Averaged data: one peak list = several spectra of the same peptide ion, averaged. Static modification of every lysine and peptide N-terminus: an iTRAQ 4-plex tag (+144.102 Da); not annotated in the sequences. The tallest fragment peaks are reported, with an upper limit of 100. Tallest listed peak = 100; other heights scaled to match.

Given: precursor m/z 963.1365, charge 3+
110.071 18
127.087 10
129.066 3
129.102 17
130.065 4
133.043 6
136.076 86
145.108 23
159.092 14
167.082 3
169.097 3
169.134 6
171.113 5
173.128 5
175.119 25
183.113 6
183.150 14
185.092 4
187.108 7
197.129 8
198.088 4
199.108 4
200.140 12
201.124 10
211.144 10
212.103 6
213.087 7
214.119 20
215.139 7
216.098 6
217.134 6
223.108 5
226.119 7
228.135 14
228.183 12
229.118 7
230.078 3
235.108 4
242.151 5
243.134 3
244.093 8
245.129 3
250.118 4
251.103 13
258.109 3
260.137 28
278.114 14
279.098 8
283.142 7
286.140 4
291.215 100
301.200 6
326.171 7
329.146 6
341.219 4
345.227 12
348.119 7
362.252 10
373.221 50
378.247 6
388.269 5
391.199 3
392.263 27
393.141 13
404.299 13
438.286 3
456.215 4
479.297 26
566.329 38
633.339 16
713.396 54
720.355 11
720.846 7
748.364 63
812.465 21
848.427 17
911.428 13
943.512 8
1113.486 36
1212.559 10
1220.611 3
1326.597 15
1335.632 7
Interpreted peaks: 291.22 (y1 +K) | 392.26 (y2 +T) | 479.30 (y3 +S) | 566.33 (y4 +S) | 713.40 (y5 +F) | 812.47 (y6 +V) | 943.51 (y7 +M) | 1220.61 (y9 +YN) | 1335.63 (y10 +D) | 260.14 (b1 +D) | 373.22 (b2 +I) | 633.34 (b4 +PY) | 748.36 (b5 +D) | 911.43 (b6 +Y) | 1113.49 (b8 +SD) | 1212.56 (b9 +V) | 1326.60 (b10 +N) | 345.23 (a2) | 183.15 (internal IP-CO) | 200.14 (internal NL-CO) | 201.12 (internal ID-CO) | 211.14 (internal IP) | 214.12 (internal VN) | 223.11 (internal YS-CO) | 228.14 (internal NL) | 229.12 (internal ID) | 235.11 (internal FS) | 250.12 (internal YN-CO) | 251.10 (internal YS) | 278.11 (internal YN) | 279.10 (internal YD) | 329.15 (internal DVN) | 341.22 (internal NLI) | 393.14 (internal DYN) | 136.08 (imm. Y) | 145.11 (cleaved tag)
Call: DIPYDYSDVNLIDYNMVFSSTK
Reliability: confident
Mods: only the fixed ones
Cleavages seen: 17 of 21
Residues the ladder does not order: P3-Y4, S7-D8, Y14-N15

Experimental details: In terms of species, the sample is from Plasmodium falciparum. Fragmentation: HCD.